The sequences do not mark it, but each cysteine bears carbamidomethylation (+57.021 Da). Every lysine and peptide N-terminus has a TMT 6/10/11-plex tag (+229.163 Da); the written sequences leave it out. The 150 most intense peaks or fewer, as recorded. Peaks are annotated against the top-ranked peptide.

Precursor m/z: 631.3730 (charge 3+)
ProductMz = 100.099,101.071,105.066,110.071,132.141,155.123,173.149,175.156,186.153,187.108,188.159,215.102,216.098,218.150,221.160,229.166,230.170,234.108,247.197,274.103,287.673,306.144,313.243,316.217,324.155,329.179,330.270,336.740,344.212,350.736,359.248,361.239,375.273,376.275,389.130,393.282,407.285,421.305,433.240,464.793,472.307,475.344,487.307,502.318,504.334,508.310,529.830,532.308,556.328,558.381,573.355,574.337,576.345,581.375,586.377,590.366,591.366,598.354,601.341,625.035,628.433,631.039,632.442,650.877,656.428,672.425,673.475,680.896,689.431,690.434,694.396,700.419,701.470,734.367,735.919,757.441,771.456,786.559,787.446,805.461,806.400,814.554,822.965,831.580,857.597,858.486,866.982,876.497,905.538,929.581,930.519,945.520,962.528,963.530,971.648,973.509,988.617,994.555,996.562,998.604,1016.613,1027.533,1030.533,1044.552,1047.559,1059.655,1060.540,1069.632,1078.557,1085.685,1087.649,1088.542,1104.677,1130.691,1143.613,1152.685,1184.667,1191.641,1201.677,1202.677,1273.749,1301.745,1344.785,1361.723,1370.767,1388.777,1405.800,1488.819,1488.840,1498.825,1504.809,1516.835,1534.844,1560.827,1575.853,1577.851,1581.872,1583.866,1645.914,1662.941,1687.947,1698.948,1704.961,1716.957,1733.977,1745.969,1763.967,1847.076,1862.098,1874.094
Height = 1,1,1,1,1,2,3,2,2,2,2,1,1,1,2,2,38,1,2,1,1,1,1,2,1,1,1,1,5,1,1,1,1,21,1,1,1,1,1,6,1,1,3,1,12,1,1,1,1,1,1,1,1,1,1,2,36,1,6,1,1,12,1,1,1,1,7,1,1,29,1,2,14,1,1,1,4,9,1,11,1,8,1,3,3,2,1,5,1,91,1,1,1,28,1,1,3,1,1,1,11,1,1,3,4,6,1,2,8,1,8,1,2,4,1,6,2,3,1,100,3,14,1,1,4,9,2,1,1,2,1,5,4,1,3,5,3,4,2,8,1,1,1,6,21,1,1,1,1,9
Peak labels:
- imm Q, 101.071
- int VS, 187.108
- int DV, 215.102
- int SQ, 216.098
- intact tag, 230.170
- int DSA, 274.103
- y3-NH3++, 287.673
- a1+, 316.217
- b1+, 344.212
- y1-NH3+, 359.248
- y1+, 376.275
- int DSAD, 389.130
- y2-NH3+, 487.307
- y2+, 504.334
- y3-H2O+, 573.355
- y3-NH3+, 574.337
- int KID, 586.377
- y3+, 591.366
- y4-H2O+, 672.425
- a2+, 673.475
- y4+, 690.434
- b2+, 701.470
- a3+, 786.559
- y5-H2O+, 787.446
- y5+, 805.461
- b3+, 814.554
- y6-H2O+, 858.486
- y6+, 876.497
- b4+, 929.581
- y7-H2O+, 945.520
- y7+, 963.530
- a5+, 988.617
- b5-H2O+, 998.604
- b5+, 1016.613
- a6+, 1059.655
- y8-H2O+, 1060.540
- b6-H2O+, 1069.632
- y8+, 1078.557
- b6+, 1087.649
- b7-H2O+, 1184.667
- y9+, 1191.641
- b7+, 1202.677
- a8+, 1273.749
- b8+, 1301.745
- b9-H2O+, 1370.767
- b9+, 1388.777
- a10+, 1488.840
- b10-H2O+, 1498.825
- b10+, 1516.835
Possible peptides: {"NKIDSADVSQK": "confident"}
Modifications: only the fixed ones
Precursor mass error: -0.6 ppm
Intensity explained: 73%
Bonds covered: 10 of 10
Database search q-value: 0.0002

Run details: The sample was prepared from Staphylococcus aureus. Sample conditions: tmt mix: ticagrelor doses and temperatures (2D thermal proteome profiling). Cleavage enzyme: trypsin. Note that the instrument was Q Exactive.